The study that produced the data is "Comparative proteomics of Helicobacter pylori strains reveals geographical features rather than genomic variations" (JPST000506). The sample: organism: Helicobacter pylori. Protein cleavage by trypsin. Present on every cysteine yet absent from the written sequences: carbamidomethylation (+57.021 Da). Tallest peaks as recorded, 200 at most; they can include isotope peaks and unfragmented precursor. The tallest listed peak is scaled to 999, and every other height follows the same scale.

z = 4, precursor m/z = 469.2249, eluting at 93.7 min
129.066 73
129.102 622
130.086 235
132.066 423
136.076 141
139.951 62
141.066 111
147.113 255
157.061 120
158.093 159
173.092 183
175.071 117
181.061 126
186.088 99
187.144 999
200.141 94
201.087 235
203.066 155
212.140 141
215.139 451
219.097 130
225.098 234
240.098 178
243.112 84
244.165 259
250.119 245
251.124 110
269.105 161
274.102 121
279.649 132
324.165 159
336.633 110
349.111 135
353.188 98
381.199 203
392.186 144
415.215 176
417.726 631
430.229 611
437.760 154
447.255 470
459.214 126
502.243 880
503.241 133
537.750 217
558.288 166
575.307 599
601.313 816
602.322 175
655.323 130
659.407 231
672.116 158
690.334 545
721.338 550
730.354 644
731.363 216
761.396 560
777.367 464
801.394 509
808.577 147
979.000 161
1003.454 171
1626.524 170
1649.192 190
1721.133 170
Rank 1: KTAEQQNASDAEVSHMK - firm, 99%
Precursor error: +3.7 ppm
Explained intensity: 39%
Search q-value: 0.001
Observed mass: 1872.870 Da
Termini: one end was not made by the enzyme
Assigned peaks:
y1+: 147.113
y3+: 415.215
y4+: 502.243
y5+: 601.313
y6+: 730.354
y7+: 801.394
y9+: 1003.454
y10++: 537.750
b4+: 430.229
b5+: 558.288
b5++: 279.649
y1-H2O+: 129.102
y1-NH3+: 130.086
y4-NH3++: 243.112
b2-H2O+: 212.140
b7-NH3++: 392.186
b14-H2O++: 721.338
int ASD: 274.102
int VSH: 324.165
y6+ 13C: 731.363